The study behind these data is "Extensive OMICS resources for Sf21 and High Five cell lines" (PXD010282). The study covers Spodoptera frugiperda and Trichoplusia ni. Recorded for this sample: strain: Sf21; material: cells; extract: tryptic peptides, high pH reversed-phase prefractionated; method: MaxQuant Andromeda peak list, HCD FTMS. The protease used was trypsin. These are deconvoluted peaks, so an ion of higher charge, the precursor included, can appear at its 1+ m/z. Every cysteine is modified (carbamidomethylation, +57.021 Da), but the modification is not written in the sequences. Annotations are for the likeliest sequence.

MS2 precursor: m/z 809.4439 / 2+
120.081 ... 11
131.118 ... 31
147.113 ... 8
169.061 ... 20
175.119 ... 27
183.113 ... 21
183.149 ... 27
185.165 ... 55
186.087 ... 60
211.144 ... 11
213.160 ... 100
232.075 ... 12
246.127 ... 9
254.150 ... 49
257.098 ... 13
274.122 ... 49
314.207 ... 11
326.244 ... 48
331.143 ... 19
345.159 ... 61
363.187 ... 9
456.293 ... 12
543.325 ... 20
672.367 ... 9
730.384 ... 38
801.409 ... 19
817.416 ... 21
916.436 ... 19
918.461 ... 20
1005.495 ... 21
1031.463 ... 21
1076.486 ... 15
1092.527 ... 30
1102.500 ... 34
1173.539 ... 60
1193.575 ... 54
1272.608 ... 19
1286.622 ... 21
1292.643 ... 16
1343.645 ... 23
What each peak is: 175.119: y1; 730.384: y7; 817.416: y8; 918.461: y9; 1005.495: y10; 1092.527: y11; 1193.575: y12; 1292.643: y13; 213.160: b2; 326.244: b3; 185.165: a2; 314.207: internal-LVT
Top hit: LVLVTSSTSPSGSNIR (confident)
Mods: none
Molecular formula: C68H120N20O25
Error: -0.1 ppm
Bonds covered: 9 of 15
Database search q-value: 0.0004
Precursor neutral mass: 1616.873 Da